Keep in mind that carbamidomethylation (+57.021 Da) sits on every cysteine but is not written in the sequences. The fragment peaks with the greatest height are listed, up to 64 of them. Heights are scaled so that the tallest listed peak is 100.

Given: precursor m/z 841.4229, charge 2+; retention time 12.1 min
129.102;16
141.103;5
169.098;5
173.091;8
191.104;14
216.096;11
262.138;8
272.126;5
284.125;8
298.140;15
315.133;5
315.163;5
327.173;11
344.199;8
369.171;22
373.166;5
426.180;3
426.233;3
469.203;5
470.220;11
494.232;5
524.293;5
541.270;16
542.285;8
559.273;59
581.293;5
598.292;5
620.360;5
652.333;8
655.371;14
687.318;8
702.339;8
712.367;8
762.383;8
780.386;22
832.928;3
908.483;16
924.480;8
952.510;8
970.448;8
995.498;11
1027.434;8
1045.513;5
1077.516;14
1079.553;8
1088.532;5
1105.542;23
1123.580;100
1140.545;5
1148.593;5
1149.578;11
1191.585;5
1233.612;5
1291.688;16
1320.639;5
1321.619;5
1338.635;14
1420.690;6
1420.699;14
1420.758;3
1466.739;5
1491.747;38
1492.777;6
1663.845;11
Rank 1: NTKPTLGPDAQPAEATA [99%]
Chemical formula: C71H116N20O27
Calculated mass: 1680.8319 Da
Precursor error: -0.4 ppm
Matched intensity: 65%
Cleavages seen: 11 of 16
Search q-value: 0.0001
Measured neutral mass: 1680.831 Da
Ion assignments: PA-CO internal at 141.103, PA internal at 169.098, y2-H2O at 173.091, y2 at 191.104, b2 at 216.096, y3 at 262.138, PDA internal at 284.125, PAE internal at 298.140, b3 at 344.199, y4-H2O at 373.166, PAEAT internal at 470.220, b5-H2O at 524.293, y6-H2O at 541.270, b5 at 542.285, y6 at 559.273, PTLGPD internal at 581.293, b6 at 655.371, y7 at 687.318, b14-NH3^2 at 702.339, b9 at 924.480, y10 at 970.448, b10 at 995.498, b11-H2O at 1105.542, b11 at 1123.580, y12 at 1140.545, b13 at 1291.688, y14-H2O at 1320.639, y14-NH3 at 1321.619, y14 at 1338.635, b14 at 1420.699, y15 at 1466.739, b15 at 1491.747

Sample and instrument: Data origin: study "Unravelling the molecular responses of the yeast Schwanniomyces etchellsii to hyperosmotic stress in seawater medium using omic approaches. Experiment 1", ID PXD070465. The sample: organism: Schwanniomyces etchellsii; strain: CECT 11406; material: yeast cells. Protease: trypsin. The mass spectrometer used for acquisition was TripleTOF 6600+.